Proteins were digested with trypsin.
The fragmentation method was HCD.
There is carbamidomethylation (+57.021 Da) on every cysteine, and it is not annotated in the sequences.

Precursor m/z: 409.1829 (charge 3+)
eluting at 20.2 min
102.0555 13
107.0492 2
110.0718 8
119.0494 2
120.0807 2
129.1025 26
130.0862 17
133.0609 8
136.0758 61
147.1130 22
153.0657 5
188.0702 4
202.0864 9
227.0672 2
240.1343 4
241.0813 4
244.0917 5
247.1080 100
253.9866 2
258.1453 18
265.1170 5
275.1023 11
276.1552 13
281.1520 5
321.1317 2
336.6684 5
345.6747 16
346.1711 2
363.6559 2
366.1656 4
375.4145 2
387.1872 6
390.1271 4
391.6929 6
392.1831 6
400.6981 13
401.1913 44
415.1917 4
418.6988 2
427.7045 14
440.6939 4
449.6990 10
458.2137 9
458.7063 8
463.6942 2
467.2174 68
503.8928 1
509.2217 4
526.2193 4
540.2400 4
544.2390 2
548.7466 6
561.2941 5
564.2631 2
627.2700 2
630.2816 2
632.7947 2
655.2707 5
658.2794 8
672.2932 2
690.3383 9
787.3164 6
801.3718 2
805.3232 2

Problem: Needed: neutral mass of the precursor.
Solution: Take the m/z, subtract 1.00728, multiply what remains by 3, and you get 1224.527 Da.

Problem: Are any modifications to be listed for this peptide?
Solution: None.

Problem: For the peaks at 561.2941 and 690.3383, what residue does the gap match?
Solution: The observed gap, 129.0442, agrees with the residue mass of glutamate (E), 129.0426.

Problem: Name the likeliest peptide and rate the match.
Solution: EYDQEREEK [very high, 99%]

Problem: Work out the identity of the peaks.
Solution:
467.2174	y(7)^2
136.0758	imm Y
401.1913	y(6)-17^2
129.1025	y(1)-18
147.1130	y(1)
258.1453	y(2)-18
130.0862	y(1)-17
345.6747	y(5)^2
102.0555	a(1)
400.6981	y(6)-18^2
276.1552	y(2)
275.1023	b(2)-18
690.3383	y(5)
458.2137	y(7)-18^2
458.7063	y(7)-17^2
548.7466	y(8)^2
387.1872	y(3)-18
281.1520	y(4)^2
244.0917	DQ internal
561.2941	y(4)
336.6684	y(5)-18^2
265.1170	a(2)
390.1271	b(3)-18
415.1917	ERE internal
366.1656	y(8)^3
540.2400	y(8)-17^2
801.3718	y(6)-17
544.2390	EREE internal